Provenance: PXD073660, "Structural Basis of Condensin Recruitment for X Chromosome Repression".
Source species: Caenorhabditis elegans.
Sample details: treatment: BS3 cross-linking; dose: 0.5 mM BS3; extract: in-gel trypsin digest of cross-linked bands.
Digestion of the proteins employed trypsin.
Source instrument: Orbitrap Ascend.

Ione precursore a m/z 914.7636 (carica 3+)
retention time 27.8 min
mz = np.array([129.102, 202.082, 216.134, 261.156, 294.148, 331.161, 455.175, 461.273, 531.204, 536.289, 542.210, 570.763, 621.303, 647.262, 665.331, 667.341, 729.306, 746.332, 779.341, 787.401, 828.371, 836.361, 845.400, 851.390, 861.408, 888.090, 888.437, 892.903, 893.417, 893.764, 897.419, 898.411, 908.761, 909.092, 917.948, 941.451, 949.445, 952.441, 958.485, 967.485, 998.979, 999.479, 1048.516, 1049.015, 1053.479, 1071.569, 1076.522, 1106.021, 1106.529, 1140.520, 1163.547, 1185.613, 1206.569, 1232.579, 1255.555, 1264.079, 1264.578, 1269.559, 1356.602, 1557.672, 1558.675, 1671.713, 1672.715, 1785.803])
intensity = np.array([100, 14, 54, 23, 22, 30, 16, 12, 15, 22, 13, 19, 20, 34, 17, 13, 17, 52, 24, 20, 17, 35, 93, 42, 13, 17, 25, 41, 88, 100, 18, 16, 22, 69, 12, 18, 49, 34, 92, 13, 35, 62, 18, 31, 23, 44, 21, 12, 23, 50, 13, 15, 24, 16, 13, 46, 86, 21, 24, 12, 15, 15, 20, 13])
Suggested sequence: SKDSNDVVILNSNSESTTGEENKM(ox)K (0.99)
Chemical formula: C109H184N32O48S
Calculated monoisotopic mass: 2741.2661 Da
Mass error: +1.0 ppm
Share of listed intensity explained: 76%
Order not fixed by the main ion series: S1-K2, S4-N5, S12-N13, S16-T17, G19-E20, N22-K23, M24-K25
Peak labels: 129.102 [y1-18], 202.082 [int SN], 216.134 [b2], 294.148 [y2], 331.161 [b3], 536.289 [y4], 570.763 [y10^2+], 647.262 [b6], 665.331 [y5], 729.306 [b7-17], 746.332 [b7], 779.341 [y14^2+], 828.371 [b8-17], 836.361 [y15^2+], 845.400 [b8], 851.390 [y7], 888.437 [y8-64], 892.903 [y16^2+], 908.761 [parent-18^3+], 909.092 [parent-17^3+], 941.451 [b9-17], 949.445 [y17^2+], 952.441 [y8], 958.485 [b9], 998.979 [y18^2+], 999.479 [y18^2+ 13C], 1048.516 [y19^2+], 1049.015 [y19^2+ 13C], 1071.569 [b10], 1076.522 [y10-64], 1106.021 [y20^2+], 1106.529 [y20^2+ 13C], 1140.520 [y10], 1185.613 [b11], 1206.569 [y22^2+], 1255.555 [y23-17^2+], 1264.079 [y23^2+], 1264.578 [y23^2+ 13C], 1269.559 [y11], 1356.602 [y12], 1557.672 [y14], 1558.675 [y14 13C], 1671.713 [y15], 1672.715 [y15 13C]